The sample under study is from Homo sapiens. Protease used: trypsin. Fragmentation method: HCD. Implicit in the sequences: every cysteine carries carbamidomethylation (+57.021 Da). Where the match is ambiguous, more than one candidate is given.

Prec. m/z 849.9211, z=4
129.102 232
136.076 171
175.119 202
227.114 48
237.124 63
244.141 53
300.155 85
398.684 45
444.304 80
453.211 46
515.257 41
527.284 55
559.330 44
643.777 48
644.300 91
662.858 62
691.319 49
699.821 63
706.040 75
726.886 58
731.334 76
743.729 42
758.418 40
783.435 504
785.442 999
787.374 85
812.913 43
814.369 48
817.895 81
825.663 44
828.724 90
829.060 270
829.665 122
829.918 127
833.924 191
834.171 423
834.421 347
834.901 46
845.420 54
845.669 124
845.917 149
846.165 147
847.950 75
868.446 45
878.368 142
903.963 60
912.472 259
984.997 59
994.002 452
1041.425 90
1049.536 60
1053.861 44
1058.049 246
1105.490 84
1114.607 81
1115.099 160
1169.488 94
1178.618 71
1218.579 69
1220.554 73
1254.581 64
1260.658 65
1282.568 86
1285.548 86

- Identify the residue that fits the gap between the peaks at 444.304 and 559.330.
  Observed difference: 115.026. Matching residue: aspartate (D). Residue mass: 115.027.

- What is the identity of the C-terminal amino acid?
  R = arginine.

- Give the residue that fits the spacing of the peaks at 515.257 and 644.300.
  Peak-to-peak difference 129.043; matches glutamate (E), residue mass 129.043.

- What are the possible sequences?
  SRAEAESM(+15.99)YQIKYEELQSLAGKHGDDLRR
Assignment confidence: 0.99

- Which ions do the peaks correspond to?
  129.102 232 unassigned
136.076 171 Imm-Y
175.119 202 y(1)
227.114 48 b(2)-NH3
237.124 63 unassigned
244.141 53 b(2)
300.155 85 unassigned
398.684 45 unassigned
444.304 80 y(3)
453.211 46 unassigned
515.257 41 b(5)
527.284 55 y(9)(2+)
559.330 44 y(4)
643.777 48 unassigned
644.300 91 b(6)
662.858 62 y(12)(2+)
691.319 49 unassigned
699.821 63 unassigned
706.040 75 unassigned
726.886 58 y(13)(2+)
731.334 76 b(7)
743.729 42 unassigned
758.418 40 unassigned
783.435 504 y(14)(2+)
785.442 999 unassigned
787.374 85 b(13)(2+)
812.913 43 unassigned
814.369 48 b(8)-CH4SO
817.895 81 unassigned
825.663 44 unassigned
828.724 90 unassigned
829.060 270 unassigned
829.665 122 unassigned
829.918 127 unassigned
833.924 191 prec-CH4SO(4+)
834.171 423 prec-CH4SO(4+) isotope
834.421 347 prec-CH4SO(4+) 2nd isotope
834.901 46 unassigned
845.420 54 prec-H2O(4+)
845.669 124 prec-NH3(4+)
845.917 149 prec-NH3(4+) isotope
846.165 147 prec-NH3(4+) 2nd isotope
847.950 75 y(15)(2+)
868.446 45 y(7)
878.368 142 b(8)
903.963 60 y(16)-NH3(2+)
912.472 259 y(16)(2+)
984.997 59 y(17)-H2O(2+)
994.002 452 y(17)(2+)
1041.425 90 b(9)
1049.536 60 y(18)-NH3(2+)
1053.861 44 unassigned
1058.049 246 y(18)(2+)
1105.490 84 b(10)-CH4SO
1114.607 81 y(19)(2+)
1115.099 160 y(19)(2+) isotope
1169.488 94 b(10)
1178.618 71 y(20)(2+)
1218.579 69 b(11)-CH4SO
1220.554 73 unassigned
1254.581 64 a(11)
1260.658 65 unassigned
1282.568 86 b(11)
1285.548 86 unassigned

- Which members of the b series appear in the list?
  b2, b5, b6, b7, b8, b9, b10, b11 and b13.

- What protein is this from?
  Keratin, type II cytoskeletal 8 (KRT8, P05787), residues 274 to 302.

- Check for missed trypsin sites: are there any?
  Missed after R2, K12, K22 and R28; count 4.